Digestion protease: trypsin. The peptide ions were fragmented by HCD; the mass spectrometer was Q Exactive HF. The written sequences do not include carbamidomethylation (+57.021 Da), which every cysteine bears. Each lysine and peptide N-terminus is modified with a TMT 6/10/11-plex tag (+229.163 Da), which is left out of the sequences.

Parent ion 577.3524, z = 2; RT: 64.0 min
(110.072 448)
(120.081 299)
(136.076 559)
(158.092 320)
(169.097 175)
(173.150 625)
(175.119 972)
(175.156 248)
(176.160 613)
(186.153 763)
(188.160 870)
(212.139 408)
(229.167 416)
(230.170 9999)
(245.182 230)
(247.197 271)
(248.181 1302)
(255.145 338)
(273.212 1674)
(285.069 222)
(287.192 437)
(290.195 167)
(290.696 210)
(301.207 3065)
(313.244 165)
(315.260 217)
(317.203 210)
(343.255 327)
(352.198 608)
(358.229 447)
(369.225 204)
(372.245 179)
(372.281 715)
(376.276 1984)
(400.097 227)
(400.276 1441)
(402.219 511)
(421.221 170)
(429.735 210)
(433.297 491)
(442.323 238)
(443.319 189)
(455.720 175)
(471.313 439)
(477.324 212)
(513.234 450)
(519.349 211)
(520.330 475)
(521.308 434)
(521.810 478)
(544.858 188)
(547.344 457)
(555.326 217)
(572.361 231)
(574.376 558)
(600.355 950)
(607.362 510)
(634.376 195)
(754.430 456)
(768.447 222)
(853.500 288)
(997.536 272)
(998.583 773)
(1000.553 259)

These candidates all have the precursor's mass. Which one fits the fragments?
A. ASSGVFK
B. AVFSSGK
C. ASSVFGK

Selected: B, AVFSSGK.

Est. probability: 99%
Assigned peaks: 120.081 [imm(F)], 230.170 [tag ion], 273.212 [a1], 301.207 [b1], 372.281 [a2], 376.276 [y1], 400.276 [b2], 433.297 [y2], 519.349 [a3], 520.330 [y3], 547.344 [b3], 607.362 [y4], 634.376 [b4], 754.430 [y5], 853.500 [y6]